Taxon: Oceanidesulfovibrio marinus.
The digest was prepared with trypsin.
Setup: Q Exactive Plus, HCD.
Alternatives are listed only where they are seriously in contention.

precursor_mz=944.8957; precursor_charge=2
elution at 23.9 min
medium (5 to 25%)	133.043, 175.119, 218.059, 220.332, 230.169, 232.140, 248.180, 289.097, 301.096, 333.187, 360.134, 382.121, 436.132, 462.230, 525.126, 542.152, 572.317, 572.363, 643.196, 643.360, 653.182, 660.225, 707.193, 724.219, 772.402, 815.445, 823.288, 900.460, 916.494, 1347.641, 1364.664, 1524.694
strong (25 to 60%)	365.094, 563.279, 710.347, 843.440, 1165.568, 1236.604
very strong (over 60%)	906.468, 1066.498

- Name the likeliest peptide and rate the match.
    C(+57.02)GM(+15.99)C(+57.02)QAVC(+57.02)PVFTETGR - firm

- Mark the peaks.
  a1+ at 133.043, y1+ at 175.119, b2+ at 218.059, y2+ at 232.140, int. C(+57.02)Q at 289.097, b3-CH4SO+ at 301.096, y3+ at 333.187, int. C(+57.02)QA at 360.134, b3+ at 365.094, int. M(+15.99)C(+57.02)Q at 436.132, y4+ at 462.230, b4+ at 525.126, y5+ at 563.279, b5+ at 653.182, b6-CH4SO+ at 660.225, b6-NH3+ at 707.193, y6+ at 710.347, b6+ at 724.219, b7+ at 823.288, y8+ at 906.468, y9+ at 1066.498, y10+ at 1165.568, y11+ at 1236.604, y12-NH3+ at 1347.641, y12+ at 1364.664, y13+ at 1524.694

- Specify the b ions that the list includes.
  b2, b3, b4, b5, b6 and b7.

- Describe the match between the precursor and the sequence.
  Calc. m/z 944.8941, error +1.7 ppm.

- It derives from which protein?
  Glycolate oxidase iron-sulfur subunit (DQK91_10495, A0A6P1ZFR7), residues 24 to 39.